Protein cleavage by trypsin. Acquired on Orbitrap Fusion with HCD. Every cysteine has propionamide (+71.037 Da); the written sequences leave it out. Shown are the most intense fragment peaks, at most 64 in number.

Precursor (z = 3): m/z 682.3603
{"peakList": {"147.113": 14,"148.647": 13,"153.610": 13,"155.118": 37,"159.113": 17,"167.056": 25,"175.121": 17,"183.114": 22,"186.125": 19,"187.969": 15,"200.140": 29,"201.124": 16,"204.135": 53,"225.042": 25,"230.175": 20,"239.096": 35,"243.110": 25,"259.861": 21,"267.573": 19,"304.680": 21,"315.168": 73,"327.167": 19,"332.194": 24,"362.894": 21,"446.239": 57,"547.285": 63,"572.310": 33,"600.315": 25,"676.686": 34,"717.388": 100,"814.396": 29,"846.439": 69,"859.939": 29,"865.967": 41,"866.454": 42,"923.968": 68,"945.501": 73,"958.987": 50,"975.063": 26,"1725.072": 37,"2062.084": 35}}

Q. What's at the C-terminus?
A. Lysine [K].

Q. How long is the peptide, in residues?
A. 20 residues long.

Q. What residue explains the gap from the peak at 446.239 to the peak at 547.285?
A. The spacing of 101.046 matches threonine (T), whose residue mass is 101.048.

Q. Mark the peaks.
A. 147.11 y1, 204.14 y2, 332.19 y3, 446.24 y4, 547.29 y5, 717.39 y7, 846.44 y8, 945.50 y9, 865.97 y17 2+, 958.99 y19 2+, 200.14 b2, 315.17 b3, 572.31 b6, 814.40 b8, 600.32 b12 2+, 186.13 y2-H2O, 183.11 b2-NH3, 676.69 p-NH3 3+, 243.11 internal NQ

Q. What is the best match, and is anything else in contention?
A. KADSVANQGTKVEGITNQGK [secure]